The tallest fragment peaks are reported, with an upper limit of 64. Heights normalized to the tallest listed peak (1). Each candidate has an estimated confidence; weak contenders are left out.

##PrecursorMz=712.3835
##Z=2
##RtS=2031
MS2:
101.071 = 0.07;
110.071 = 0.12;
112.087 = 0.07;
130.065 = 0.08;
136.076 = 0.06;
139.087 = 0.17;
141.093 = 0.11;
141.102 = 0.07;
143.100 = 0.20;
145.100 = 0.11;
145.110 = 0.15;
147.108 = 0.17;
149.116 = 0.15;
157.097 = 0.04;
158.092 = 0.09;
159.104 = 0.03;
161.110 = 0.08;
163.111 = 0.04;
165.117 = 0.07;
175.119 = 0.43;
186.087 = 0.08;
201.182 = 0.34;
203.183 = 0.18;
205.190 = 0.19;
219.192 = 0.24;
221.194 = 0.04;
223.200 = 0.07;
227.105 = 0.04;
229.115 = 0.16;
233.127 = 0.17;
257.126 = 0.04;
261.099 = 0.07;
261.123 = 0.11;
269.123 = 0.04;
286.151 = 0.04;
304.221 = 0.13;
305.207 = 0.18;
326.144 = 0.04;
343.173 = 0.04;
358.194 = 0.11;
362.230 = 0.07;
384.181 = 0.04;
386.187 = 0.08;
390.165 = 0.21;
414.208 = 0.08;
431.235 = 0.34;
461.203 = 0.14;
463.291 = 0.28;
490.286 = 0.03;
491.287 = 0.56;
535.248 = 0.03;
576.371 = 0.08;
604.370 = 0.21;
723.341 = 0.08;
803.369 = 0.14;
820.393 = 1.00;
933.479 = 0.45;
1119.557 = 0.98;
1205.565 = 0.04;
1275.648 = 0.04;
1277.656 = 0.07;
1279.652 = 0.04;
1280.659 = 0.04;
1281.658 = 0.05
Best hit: [iTRAQ8plex]-WLPYEAGQR
Assignment confidence: 0.98
Other possibilities: none found
PTMs: an iTRAQ 8-plex tag on the N-terminus | Bonds covered: 5 of 8 | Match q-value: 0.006 | Measured neutral mass: 1422.752 Da
Identified fragments: immonium Q = 101.071; immonium R-NH3 = 112.087; immonium Y = 136.076; y1-NH3 = 158.092; y1 = 175.119; internal-GQ = 186.087; internal-PY-CO = 233.127; internal-AGQ = 257.126; internal-PY = 261.123; y2-NH3 = 286.151; y3-NH3 = 343.173; internal-PYE = 390.165; y4-NH3 = 414.208; y4 = 431.235; internal-PYEA = 461.203; a1 = 463.291; b1 = 491.287; b2 = 604.370; y6 = 723.341; y7-NH3 = 803.369; y7 = 820.393; y8 = 933.479

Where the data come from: Peptides were produced with trypsin as the protease. Acquired on Q Exactive.